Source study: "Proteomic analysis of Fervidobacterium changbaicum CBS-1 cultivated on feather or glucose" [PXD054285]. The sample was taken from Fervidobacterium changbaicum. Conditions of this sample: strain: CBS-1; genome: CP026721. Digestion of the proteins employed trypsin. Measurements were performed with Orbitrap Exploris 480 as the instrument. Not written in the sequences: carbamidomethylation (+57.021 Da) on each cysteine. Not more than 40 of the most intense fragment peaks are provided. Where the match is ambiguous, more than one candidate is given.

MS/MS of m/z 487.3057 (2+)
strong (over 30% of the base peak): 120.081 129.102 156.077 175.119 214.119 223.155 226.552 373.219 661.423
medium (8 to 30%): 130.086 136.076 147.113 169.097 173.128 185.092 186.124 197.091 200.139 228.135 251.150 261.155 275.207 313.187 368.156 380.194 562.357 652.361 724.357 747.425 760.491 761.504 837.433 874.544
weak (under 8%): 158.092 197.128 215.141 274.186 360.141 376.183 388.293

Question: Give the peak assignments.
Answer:
  147.113 y1
  275.207 y2
  388.293 y3
  562.357 y5
  661.423 y6
  760.491 y7
  214.119 b2
  313.187 b3
  129.102 y1-H2O
  130.086 y1-NH3
  197.091 b2-NH3
  186.124 a2

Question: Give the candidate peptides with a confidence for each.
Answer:
1. VNVVSSIKK | near certain, 99%

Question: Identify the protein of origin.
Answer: Sodium:calcium antiporter (CBS1_09505, A0ABX5QU10), residues 56 to 64.

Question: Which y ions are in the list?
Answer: y1, y2, y3, y5, y6 and y7.

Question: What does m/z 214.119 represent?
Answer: m/z 214.119 is labelled b2, which refers to the first 2 residues (VN), charge 1+.

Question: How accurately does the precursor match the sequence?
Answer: The calculated m/z equals 487.3057; accordingly, the error equals +0.1 ppm.